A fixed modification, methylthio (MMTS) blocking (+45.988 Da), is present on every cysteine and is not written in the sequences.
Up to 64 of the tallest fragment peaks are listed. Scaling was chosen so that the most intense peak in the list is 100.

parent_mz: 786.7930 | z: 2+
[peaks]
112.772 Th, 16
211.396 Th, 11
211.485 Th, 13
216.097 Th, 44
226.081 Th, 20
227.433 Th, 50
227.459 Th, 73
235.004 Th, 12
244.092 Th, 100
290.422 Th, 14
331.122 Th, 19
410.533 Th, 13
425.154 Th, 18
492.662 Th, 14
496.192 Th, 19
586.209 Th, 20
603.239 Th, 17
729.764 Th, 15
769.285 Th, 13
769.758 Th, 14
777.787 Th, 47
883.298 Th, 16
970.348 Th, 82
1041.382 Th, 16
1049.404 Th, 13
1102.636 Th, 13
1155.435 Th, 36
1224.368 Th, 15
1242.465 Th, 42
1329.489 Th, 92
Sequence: NESSNASEEEACEK (secure)
Modifications: only the fixed ones | Precursor error: -0.1 ppm | Bonds covered: 8 of 13 | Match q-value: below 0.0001 | Protein's organism: Homo sapiens | Measured neutral mass: 1571.571 Da | Order taken from the database: S7-E10, C12-K14
Peak identities: {"216.097": "a2", "226.081": "b2-H2O", "244.092": "b2", "331.122": "b3", "425.154": "y3", "496.192": "y4", "586.209": "b6-NH3", "603.239": "b6", "729.764": "y13++", "777.787": "parent-H2O++", "970.348": "y8", "1041.382": "y9", "1155.435": "y10", "1242.465": "y11", "1329.489": "y12"}

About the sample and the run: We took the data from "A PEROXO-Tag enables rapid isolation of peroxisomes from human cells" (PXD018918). The sample under study is from Homo sapiens. Cleavage enzyme: trypsin. Instrument = Q Exactive HF-X.